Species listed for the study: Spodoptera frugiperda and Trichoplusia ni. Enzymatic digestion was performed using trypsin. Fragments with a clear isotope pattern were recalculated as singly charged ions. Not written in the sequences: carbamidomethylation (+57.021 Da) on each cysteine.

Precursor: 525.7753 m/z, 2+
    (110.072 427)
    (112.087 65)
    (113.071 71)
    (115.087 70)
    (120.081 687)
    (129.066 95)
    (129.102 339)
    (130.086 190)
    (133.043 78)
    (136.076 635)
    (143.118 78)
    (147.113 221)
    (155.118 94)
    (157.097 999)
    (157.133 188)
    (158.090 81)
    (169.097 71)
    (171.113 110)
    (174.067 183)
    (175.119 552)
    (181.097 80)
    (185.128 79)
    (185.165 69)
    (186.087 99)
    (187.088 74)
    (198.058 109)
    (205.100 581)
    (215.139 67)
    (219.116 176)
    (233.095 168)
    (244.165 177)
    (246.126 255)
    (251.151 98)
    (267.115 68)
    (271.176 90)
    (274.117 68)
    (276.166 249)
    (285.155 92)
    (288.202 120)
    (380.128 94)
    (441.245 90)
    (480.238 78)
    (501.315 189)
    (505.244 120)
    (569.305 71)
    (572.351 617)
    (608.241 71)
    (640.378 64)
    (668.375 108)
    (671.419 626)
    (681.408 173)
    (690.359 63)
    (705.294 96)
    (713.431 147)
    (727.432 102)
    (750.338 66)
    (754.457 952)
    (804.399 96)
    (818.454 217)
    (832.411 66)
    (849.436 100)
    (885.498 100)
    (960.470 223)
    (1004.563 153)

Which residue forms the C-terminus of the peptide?
R = arginine.

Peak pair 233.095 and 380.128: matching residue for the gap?
Subtraction gives 147.033, which matches the residue mass of methionine (M) with oxidation (147.035).

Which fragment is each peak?
| m/z | ion |
|---|---|
| 175.119 | y1 |
| 288.202 | y2 |
| 501.315 | y4 |
| 572.351 | y5 |
| 671.419 | y6 |
| 818.454 | y7 |
| 233.095 | b2 |
| 380.128 | b3 |
| 158.090 | y1-NH3 |
| 271.176 | y2-NH3 |
| 754.457 | y7-CH4SO |
| 885.498 | y8-CH4SO |
| 205.100 | a2 |
| 285.155 | internal-VAN |
| 112.087 | Imm-R-NH3 |

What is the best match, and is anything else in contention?
TMM[+15.9949]VANVLR (confidence 99%)

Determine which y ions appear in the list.
y1, y2, y4, y5, y6 and y7.

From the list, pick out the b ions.
b2 and b3.

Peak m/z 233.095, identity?
That's b2 at m/z 233.095, in other words the first 2 residues (TM), charge 1+.